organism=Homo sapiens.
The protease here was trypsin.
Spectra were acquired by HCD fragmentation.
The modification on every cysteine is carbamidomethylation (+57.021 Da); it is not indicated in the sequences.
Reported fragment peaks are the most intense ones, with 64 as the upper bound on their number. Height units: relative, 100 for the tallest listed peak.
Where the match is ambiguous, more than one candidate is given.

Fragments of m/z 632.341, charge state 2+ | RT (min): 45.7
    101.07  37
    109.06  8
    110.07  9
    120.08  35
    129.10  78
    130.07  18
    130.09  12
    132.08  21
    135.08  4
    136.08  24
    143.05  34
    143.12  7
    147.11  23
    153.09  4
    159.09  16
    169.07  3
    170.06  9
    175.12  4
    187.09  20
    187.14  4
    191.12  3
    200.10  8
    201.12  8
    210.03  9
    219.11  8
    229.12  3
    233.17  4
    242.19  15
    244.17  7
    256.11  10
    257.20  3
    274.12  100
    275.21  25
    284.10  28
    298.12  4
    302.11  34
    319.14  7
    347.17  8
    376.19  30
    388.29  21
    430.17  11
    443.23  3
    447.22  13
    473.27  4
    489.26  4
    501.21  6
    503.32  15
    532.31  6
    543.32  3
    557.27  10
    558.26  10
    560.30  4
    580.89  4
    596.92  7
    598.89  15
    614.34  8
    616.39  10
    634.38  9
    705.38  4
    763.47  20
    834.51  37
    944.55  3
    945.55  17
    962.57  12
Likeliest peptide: DWQAFLDLKK
Certainty: 0.99
Modified residues: none
Matched intensity: 65%
Stretches of unproven order: D1-W2, F5-L6
Peak annotations: Imm-Q = 101.07, Imm-F = 120.08, y1-H2O = 129.10, y1-NH3 = 130.09, y1 = 147.11, Imm-W = 159.09, int. AF-CO = 191.12, int. QA = 200.10, int. LD-CO = 201.12, int. AF = 219.11, int. LD = 229.12, int. LK = 242.19, y2-H2O = 257.20, a2 = 274.12, y2 = 275.21, b2-H2O = 284.10, b2 = 302.11, int. FLD = 376.19, y3 = 388.29, b3 = 430.17, y8-NH3 2+ = 473.27, b4 = 501.21, y4 = 503.32, y6 = 763.47, y7 = 834.51, y8-H2O = 944.55, y8-NH3 = 945.55, y8 = 962.57